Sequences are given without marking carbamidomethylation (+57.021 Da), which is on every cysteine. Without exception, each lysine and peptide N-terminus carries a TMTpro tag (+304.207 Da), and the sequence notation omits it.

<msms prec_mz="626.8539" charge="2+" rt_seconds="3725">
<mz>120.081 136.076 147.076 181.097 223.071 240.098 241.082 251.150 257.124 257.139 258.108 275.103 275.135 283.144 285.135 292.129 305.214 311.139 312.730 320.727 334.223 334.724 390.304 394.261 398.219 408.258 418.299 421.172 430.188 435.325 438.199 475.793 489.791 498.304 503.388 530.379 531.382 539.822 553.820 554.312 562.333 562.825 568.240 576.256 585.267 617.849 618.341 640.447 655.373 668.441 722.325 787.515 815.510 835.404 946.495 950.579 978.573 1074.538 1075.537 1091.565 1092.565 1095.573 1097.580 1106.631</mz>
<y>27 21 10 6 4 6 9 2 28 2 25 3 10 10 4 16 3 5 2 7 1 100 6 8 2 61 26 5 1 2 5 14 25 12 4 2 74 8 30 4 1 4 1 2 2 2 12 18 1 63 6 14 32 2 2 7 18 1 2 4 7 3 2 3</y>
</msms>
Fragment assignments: y1 147.076, y2 275.135, y3 438.199, y4 585.267, y5 722.325, y6 835.404, b1 418.299, b2 531.382, b3 668.441, b4 815.510, b4++ 408.258, b5 978.573, b5++ 489.791, b6 1106.631, b6++ 553.820, y2-H2O 257.124, y2-NH3 258.108, y3-NH3 421.172, y4-NH3 568.240, a1 390.304, a2 503.388, a3 640.447, a4 787.515, a5 950.579, parent-H2O++ 617.849, parent-NH3++ 618.341, int. LH 251.150, int. HF-CO 257.139, int. FY-CO 283.144, int. HF 285.135, int. YQ 292.129, int. FY 311.139, int. LHF 398.219, int. HFYQ 576.256, Imm-F 120.081, Imm-Y 136.076, whole tag 305.214
Best match: LLHFYQQ
Probability: 99%
Alternatives: none
PTMs: only the fixed ones; Calculated mass: 1251.6936 Da; Mass error: -0.3 ppm; Bonds covered: 6 of 6; From protein: RAS guanyl-releasing protein 2 (Rasgrp2, Q9QUG9); Protein positions: 56-62; Organism: Mus musculus; Observed mass: 1251.693 Da; Order taken from the database: none

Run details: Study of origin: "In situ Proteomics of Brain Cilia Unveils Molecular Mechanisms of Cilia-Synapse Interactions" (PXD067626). Sample source (organism): Mus musculus. Recorded for this sample: extract: streptavidin-enriched biotinylated proteins; fraction: fraction 9. Enzyme used for proteolysis: trypsin. Method used for fragmentation: HCD.